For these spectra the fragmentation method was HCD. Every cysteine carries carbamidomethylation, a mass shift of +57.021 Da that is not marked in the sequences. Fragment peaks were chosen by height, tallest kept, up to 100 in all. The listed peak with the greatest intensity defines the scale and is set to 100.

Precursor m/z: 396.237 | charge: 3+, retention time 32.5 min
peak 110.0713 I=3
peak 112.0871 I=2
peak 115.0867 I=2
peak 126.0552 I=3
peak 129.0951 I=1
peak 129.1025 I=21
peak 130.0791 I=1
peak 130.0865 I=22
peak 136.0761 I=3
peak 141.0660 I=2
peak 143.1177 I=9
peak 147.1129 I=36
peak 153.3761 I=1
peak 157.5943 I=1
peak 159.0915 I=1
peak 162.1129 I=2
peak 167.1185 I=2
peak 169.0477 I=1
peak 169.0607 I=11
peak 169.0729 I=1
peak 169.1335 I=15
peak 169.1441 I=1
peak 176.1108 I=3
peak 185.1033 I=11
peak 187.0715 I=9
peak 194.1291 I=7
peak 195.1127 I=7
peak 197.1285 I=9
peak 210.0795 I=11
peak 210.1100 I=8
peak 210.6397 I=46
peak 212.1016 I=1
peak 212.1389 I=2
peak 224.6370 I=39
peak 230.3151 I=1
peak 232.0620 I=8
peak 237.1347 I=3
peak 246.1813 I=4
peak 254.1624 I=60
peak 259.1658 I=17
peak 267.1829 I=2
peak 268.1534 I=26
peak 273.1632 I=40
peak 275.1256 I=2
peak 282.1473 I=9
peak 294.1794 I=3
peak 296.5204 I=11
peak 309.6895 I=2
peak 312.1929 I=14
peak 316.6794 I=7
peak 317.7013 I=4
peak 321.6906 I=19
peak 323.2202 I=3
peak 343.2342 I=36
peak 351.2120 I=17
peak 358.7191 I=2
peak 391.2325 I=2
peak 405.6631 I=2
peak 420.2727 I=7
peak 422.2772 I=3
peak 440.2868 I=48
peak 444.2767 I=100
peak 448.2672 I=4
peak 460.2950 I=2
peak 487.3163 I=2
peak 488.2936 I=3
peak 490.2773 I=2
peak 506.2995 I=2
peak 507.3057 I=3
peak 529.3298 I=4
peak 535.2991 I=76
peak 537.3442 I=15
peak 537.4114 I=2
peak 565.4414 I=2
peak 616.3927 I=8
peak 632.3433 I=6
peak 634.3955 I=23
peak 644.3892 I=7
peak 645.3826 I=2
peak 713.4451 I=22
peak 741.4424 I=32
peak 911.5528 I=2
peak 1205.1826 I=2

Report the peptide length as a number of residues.
Peptide length = 11 residues.

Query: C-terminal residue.
K (lysine).

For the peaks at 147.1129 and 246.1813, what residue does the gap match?
The difference is 99.0684, which corresponds to valine (V), residue mass 99.0684.

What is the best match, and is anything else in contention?
EGLPRPPPPVK, 0.99

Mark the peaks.
y8^2 = 444.2767, b5-H2O = 535.2991, int. PR = 254.1624, y4 = 440.2868, y3 = 343.2342, y1 = 147.1129, b5-H2O^2 = 268.1534, y6 = 634.3955, y1-NH3 = 130.0865, y1-H2O = 129.1025, int. PRP = 351.2120, y5 = 537.3442, int. PV-CO = 169.1335, b2-H2O = 169.0607, y8^3 = 296.5204, b3-H2O = 282.1473, b2 = 187.0715, int. PV = 197.1285, int. PP = 195.1127, b6-H2O^2 = 316.6794, y2 = 246.1813, y6^2 = 317.7013, y10^2 = 529.3298, int. PRPP = 448.2672, y4-H2O = 422.2772, int. PPV = 294.1794, int. PPPV = 391.2325, Imm-R-NH3 = 112.0871, int. PP-CO = 167.1185